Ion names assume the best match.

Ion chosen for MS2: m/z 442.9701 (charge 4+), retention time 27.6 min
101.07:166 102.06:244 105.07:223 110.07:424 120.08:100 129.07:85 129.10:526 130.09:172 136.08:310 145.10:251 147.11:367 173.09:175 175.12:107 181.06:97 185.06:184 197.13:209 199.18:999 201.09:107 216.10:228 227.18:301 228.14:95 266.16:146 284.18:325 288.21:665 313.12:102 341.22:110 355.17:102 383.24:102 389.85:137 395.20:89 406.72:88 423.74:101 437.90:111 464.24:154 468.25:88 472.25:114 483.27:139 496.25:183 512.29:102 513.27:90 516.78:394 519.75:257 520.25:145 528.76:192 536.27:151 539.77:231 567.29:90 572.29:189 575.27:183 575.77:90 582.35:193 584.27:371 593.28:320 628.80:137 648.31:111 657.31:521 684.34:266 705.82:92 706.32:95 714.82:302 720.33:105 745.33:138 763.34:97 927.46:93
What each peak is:
101.07,internal-GA-CO
102.06,E immonium
110.07,H immonium
129.07,internal-GA
129.10,y1-H2O
130.09,y1-NH3
147.11,y1
173.09,internal-AE-CO
199.18,a2
201.09,internal-AE
227.18,b2
228.14,internal-LN
266.16,y2-H2O
284.18,y2
341.22,b3
383.24,y3
406.72,y7(2+)
464.24,y8(2+)
496.25,b5-NH3
512.29,y4
513.27,b5
519.75,y9-H2O(2+)
520.25,y9-NH3(2+)
528.76,y9(2+)
584.27,y10-H2O(2+)
593.28,y10(2+)
628.80,y11(2+)
648.31,y12-H2O(2+)
657.31,y12(2+)
684.34,y6
705.82,y13-H2O(2+)
706.32,y13-NH3(2+)
714.82,y13(2+)
763.34,y14-NH3(2+)
927.46,y8
Proposed peptide: LLNN(deam)GAEEDKGDEVHK
Assignment confidence: 95%
Monoisotopic mass: 1767.8275 Da
Mass error: +13.4 ppm
Explained intensity: 61%
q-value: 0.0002
From protein: Phosphate acyltransferase (plsX, A0AB35FZZ6)
Position in protein: 176-191
Species: Leuconostoc gelidum
Order not fixed by the main ion series: G11-D12

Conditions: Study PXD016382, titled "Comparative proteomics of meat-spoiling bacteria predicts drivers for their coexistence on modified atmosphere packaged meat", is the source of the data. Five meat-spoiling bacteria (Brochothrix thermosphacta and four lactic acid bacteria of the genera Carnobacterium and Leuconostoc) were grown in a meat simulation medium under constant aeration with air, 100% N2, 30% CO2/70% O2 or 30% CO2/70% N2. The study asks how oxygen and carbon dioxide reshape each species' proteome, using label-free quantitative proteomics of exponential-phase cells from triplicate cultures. Conditions of this sample: material: bacterial cells; medium: meat simulation medium; time: exponential growth phase. Proteins were subjected to digestion with trypsin. Spectra from Q Exactive HF-X, fragmentation method HCD.